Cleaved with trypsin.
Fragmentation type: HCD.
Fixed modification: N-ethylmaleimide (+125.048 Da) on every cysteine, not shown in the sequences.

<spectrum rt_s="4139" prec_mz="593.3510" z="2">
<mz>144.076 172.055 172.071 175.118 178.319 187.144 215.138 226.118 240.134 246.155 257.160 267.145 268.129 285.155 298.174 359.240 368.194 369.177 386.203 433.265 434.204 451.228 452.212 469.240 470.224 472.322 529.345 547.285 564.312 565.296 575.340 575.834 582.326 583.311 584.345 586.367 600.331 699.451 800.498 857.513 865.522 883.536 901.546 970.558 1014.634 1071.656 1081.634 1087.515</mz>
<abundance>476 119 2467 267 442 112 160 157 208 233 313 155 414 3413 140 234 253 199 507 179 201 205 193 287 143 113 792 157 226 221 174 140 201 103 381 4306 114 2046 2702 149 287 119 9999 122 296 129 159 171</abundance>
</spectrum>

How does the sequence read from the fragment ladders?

Precursor m/z 593.3510, charge 2+, neutral mass 1184.687 Da.

For the y series, read from the C-terminus and start from water plus a proton (19.018):
y1 175.118: +156.100 = R
y2 246.155: +71.037 = A
y3 359.240: +113.085 = L/I
y4 472.322: +113.082 = L/I
y5 529.345: +57.023 = G
y6 586.367: +57.022 = G
y7 699.451: +113.084 = L/I
y8 800.498: +101.047 = T
y9 901.546: +101.048 = T
y10 1014.634: +113.088 = L/I
y11 1071.656: +57.022 = G
Mass difference, last y ion to MH+: 114.04 = N

Series: b; read from: N-terminus; start: a proton (1.007):
b2 172.071: +171.064 = tentatively G + N, order unknown
b3 285.155: +113.084 = L/I
b4 386.203: +101.048 = T
b6 600.331: +214.128 = tentatively L/I + T, order unknown

The match is NGITTLGGLIAR (calculated mass 1184.688 Da). These steps cannot tell L from I.

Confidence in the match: 0.99
Assignments: 144.076 [a2], 172.071 [b2], 175.118 [y1], 187.144 [int(IT-28)], 215.138 [int(IT)], 246.155 [y2], 257.160 [a3], 267.145 [b3-18], 268.129 [b3-17], 285.155 [b3], 359.240 [y3], 368.194 [b4-18], 369.177 [b4-17], 386.203 [b4], 469.240 [b5-18], 470.224 [b5-17], 472.322 [y4], 529.345 [y5], 582.326 [b6-18], 583.311 [b6-17], 584.345 [precursor-18(2+)], 586.367 [y6], 600.331 [b6], 699.451 [y7], 800.498 [y8], 883.536 [y9-18], 901.546 [y9], 1014.634 [y10], 1071.656 [y11]